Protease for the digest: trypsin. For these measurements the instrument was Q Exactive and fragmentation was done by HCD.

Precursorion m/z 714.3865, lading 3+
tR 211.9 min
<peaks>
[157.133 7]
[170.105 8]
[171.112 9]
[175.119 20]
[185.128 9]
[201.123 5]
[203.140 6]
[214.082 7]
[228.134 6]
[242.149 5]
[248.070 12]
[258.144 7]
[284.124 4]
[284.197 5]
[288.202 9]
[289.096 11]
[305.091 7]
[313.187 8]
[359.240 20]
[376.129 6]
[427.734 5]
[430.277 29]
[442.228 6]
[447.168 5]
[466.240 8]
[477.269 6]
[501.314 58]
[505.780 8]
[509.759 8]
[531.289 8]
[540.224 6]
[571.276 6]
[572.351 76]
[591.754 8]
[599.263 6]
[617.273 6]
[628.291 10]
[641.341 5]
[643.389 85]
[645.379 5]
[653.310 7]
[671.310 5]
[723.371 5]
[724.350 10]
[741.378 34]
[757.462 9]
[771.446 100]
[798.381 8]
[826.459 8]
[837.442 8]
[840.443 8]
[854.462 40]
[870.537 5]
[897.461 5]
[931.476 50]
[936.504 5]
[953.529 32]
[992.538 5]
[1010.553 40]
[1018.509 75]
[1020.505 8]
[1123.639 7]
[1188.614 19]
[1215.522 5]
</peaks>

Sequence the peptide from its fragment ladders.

The 3+ precursor at m/z 714.3865 corresponds to a neutral mass of 2140.138 Da.

The y series is read from the C-terminus and starts from water plus a proton (19.018):
y1 175.119: +156.101 = R
y2 288.202: +113.083 = L/I
y3 359.240: +71.038 = A
y4 430.277: +71.037 = A
y5 501.314: +71.037 = A
y6 572.351: +71.037 = A
y7 643.389: +71.038 = A
y(n) 771.446: +128.057 = tentatively Q, or A + G, order unknown
y(n) 931.476: +160.030 = C(+57.02)
y(n) 1018.509: +87.033 = S
y(n) 1188.614: +170.105 = tentatively A + V, or G + L/I, order unknown
Difference between MH+ and the last y ion: 952.53 = residues left unassigned

b ladder (N-terminus first), start = proton (1.007):
b2 185.128: +184.121 = tentatively A + L/I, order unknown
b3 313.187: +128.059 = Q
b4 442.228: +129.041 = E
b5 571.276: +129.048 = E
b6 628.291: +57.015 = G
b7 741.378: +113.087 = L/I
b8 854.462: +113.084 = L/I
b9 953.529: +99.067 = V
b10 1010.553: +57.024 = G
b11 1123.639: +113.086 = L/I

Together the steps give [gap 184.121]QEEGLLVGLSC[+57.0215][gap 128.057]AAAAALR, with each open stretch written as its mass. Each L may be isoleucine.

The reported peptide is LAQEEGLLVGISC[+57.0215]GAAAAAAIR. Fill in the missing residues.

The gap of 184.121 is LA, calculated 184.121.
The gap of 128.057 is GA, calculated 128.059.
Calculated mass 2140.131 Da; observed 2140.138 Da.

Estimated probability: 99%
Ions assigned:
m/z 157.133: a2
m/z 171.112: GL internal
m/z 175.119: y1
m/z 185.128: b2
m/z 201.123: IS internal
m/z 248.070: SC[+57.0215] internal
m/z 258.144: GIS internal
m/z 284.197: GLL internal
m/z 288.202: y2
m/z 289.096: C[+57.0215]GA internal
m/z 305.091: SC[+57.0215]G internal
m/z 313.187: b3
m/z 359.240: y3
m/z 376.129: SC[+57.0215]GA internal
m/z 430.277: y4
m/z 442.228: b4
m/z 466.240: y10 2+
m/z 501.314: y5
m/z 509.759: y11 2+
m/z 571.276: b5
m/z 572.351: y6
m/z 628.291: b6
m/z 643.389: y7
m/z 723.371: b7-H2O
m/z 724.350: b7-NH3
m/z 741.378: b7
m/z 771.446: y9
m/z 837.442: b8-NH3
m/z 854.462: b8
m/z 931.476: y10
m/z 936.504: b9-NH3
m/z 953.529: b9
m/z 992.538: b10-H2O
m/z 1010.553: b10
m/z 1018.509: y11
m/z 1123.639: b11
m/z 1188.614: y13